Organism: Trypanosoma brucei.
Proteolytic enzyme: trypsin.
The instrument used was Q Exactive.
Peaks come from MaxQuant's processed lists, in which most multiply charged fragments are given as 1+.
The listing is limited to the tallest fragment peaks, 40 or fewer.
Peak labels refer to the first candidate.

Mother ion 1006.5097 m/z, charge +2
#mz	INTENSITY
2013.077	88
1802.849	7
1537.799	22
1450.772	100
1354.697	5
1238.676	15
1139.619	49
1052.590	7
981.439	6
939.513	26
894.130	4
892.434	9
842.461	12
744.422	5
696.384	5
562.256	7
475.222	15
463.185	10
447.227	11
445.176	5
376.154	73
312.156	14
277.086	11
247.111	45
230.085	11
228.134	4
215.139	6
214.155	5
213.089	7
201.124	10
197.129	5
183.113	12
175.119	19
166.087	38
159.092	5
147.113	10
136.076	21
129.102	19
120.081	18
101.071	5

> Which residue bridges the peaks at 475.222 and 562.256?
The gap equals 87.034 and corresponds to serine (S), which has a residue mass of 87.032.

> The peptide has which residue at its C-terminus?
That is arginine (R).

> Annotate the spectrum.
175.119 (y1 +R) | 696.384 (y5) | 939.513 (y8 +SGV) | 1052.590 (y9 +I) | 1139.619 (y10 +S) | 1238.676 (y11 +V) | 1450.772 (y13 +PD) | 1537.799 (y14 +S) | 247.111 (b2 +VM(ox)) | 376.154 (b3 +E) | 475.222 (b4 +V) | 562.256 (b5 +S) | 183.113 (b2-CH4SO) | 312.156 (b3-CH4SO) | 447.227 (a4) | 201.124 (internal-SI) | 213.089 (internal-PD) | 277.086 (internal-M(ox)E) | 463.185 (internal-M(ox)EVS) | 101.071 (imm Q) | 120.081 (imm F)

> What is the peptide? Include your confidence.
VM(ox)EVSPDVSISGVFQFVR (prob. 99%)